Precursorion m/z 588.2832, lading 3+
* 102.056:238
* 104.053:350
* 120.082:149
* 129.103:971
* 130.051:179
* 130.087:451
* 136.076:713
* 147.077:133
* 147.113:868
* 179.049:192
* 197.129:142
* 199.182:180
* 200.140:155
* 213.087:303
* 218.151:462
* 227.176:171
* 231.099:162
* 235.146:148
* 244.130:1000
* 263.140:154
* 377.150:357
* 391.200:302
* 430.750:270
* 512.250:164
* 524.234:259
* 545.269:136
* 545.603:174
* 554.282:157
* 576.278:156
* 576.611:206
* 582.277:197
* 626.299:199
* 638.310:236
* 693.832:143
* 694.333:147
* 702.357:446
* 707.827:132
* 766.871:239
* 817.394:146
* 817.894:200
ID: [Acetyl]-STEKERESYVYMAK - 0.99
Monoisotopic mass: 1761.8244 Da
Explained intensity: 68%
Bond coverage: 8 of 13
Source protein: 14-3-3 domain-containing protein (Mp_7g14230, A0AAF6BZG6)
Location: 2-15
Stretches of unproven order: E5-V10
Peak identities:
* 102.056:238 = a1
* 104.053:350 = imm. M
* 120.082:149 = ?
* 129.103:971 = y1-H2O
* 130.051:179 = b1
* 130.087:451 = y1-NH3
* 136.076:713 = imm. Y
* 147.077:133 = ?
* 147.113:868 = y1
* 179.049:192 = ?
* 197.129:142 = ?
* 199.182:180 = ?
* 200.140:155 = y2-H2O
* 213.087:303 = b2-H2O
* 218.151:462 = y2
* 227.176:171 = ?
* 231.099:162 = b2
* 235.146:148 = internal-YV-CO
* 244.130:1000 = ?
* 263.140:154 = internal-YV
* 377.150:357 = ?
* 391.200:302 = ?
* 430.750:270 = ?
* 512.250:164 = y4
* 524.234:259 = ?
* 545.269:136 = y13³⁺
* 545.603:174 = y13³⁺ isotope
* 554.282:157 = ?
* 576.278:156 = ?
* 576.611:206 = ?
* 582.277:197 = parent-H2O³⁺
* 626.299:199 = b10²⁺
* 638.310:236 = y10²⁺
* 693.832:143 = y11-NH3²⁺
* 694.333:147 = y11-NH3²⁺ isotope
* 702.357:446 = y11²⁺
* 707.827:132 = b11²⁺
* 766.871:239 = y12²⁺
* 817.394:146 = y13²⁺
* 817.894:200 = y13²⁺ isotope

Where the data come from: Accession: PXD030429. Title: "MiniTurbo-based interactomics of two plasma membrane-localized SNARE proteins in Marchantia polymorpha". Source species: Marchantia polymorpha. The digestion used trypsin. Precursors were fragmented using HCD; instrument: Q Exactive.